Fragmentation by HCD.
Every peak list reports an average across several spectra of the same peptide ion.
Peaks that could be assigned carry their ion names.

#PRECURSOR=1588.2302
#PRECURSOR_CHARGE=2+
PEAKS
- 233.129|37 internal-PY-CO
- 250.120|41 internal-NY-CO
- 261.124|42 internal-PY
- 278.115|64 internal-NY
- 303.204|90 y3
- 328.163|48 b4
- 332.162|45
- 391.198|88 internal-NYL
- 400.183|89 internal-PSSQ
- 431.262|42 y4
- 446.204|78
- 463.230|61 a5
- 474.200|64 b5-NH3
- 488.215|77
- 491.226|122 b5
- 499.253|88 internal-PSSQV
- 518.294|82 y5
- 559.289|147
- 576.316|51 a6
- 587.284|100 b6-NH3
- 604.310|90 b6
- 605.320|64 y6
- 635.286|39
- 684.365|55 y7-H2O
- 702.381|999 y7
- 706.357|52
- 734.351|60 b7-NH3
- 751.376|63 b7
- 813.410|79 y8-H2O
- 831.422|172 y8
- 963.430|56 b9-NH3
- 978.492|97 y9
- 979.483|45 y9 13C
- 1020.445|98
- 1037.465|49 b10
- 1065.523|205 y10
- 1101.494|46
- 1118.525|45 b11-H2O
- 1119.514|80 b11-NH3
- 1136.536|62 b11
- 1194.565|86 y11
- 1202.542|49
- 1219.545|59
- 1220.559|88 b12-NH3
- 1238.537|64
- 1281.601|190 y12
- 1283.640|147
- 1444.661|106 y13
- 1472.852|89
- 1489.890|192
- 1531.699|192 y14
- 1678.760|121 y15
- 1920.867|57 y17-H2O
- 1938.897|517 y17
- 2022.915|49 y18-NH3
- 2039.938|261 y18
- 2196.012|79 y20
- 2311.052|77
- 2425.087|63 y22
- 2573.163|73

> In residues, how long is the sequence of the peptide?
The peptide has 29 residues.

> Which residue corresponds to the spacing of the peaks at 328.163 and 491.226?
Gap 163.063: tyrosine (Y), residue mass 163.063.

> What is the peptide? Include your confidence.
GGVNYLFDNGVTPYFSYSESFEPSSQVGK
Assignment confidence: 99%
Alternatives: -

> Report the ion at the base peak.
m/z 702.381, ion y7, the last 7 residues (PSSQVGK), charge 1+.

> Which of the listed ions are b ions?
b4, b5, b6, b7, b10 and b11.